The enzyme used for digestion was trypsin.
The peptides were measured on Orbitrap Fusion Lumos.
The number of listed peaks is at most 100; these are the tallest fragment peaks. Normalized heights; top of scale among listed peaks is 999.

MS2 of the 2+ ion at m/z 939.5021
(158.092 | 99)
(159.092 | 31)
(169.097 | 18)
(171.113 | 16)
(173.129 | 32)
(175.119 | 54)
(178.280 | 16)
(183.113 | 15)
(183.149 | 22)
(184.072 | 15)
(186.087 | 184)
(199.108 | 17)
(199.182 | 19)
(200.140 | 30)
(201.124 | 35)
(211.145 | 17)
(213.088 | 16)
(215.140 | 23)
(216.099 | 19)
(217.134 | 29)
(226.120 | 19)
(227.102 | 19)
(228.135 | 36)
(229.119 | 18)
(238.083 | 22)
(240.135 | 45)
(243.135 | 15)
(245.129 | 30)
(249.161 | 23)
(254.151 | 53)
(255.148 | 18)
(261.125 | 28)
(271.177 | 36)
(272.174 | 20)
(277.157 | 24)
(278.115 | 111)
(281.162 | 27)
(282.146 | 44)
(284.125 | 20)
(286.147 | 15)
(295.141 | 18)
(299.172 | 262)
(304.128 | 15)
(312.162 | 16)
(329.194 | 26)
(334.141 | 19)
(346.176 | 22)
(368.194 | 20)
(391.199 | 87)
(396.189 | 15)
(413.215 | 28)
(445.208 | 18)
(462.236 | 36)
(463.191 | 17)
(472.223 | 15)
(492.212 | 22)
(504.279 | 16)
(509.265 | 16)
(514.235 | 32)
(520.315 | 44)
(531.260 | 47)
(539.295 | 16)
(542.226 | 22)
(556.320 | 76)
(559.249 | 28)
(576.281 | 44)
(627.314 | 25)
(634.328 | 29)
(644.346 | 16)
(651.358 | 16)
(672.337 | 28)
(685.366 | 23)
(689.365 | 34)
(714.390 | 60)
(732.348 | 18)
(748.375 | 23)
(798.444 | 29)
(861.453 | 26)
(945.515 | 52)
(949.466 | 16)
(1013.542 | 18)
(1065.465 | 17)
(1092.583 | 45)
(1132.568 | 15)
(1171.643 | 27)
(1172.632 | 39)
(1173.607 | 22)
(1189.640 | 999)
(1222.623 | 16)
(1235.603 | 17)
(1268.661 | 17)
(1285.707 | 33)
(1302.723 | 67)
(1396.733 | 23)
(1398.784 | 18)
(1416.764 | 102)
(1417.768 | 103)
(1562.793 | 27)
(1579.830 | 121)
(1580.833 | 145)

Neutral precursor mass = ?
From (m/z − 1.00728) × 2 we get 1876.990 Da.

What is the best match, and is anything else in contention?
NALYNIPFFLENLGPR, 0.99

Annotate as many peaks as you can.
y1 175.12, y2 272.17, y3 329.19, y5 556.32, y6 685.37, y7 798.44, y8 945.52, y9 1092.58, y10 1189.64, y11 1302.72, y12 1416.76, y13 1579.83, b2 186.09, b3 299.17, b4 462.24, b5 576.28, b6 689.37, y2-NH3 255.15, y3-NH3 312.16, y5-NH3 539.30, y10-H2O 1171.64, y11-NH3 1285.71, y13-NH3 1562.79, b3-H2O 281.16, b3-NH3 282.15, b4-NH3 445.21, b5-NH3 559.25, b6-NH3 672.34, a2 158.09, a3 271.18, internal LG 171.11, internal IP-CO 183.15, internal NI-CO 200.14, internal IP 211.15, internal LE-CO 215.14, internal PF-CO 217.13, internal NI 228.14, internal LE 243.14, internal PF 245.13, internal LY-CO 249.16, internal LY 277.16, internal YN 278.12, internal LYN 391.20, internal LYNI 504.28, internal PFFLE 634.33, y12 isotope 1417.77, y13 isotope 1580.83

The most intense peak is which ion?
m/z 1189.640 = y10; the last 10 residues (PFFLENLGPR), charge 1+.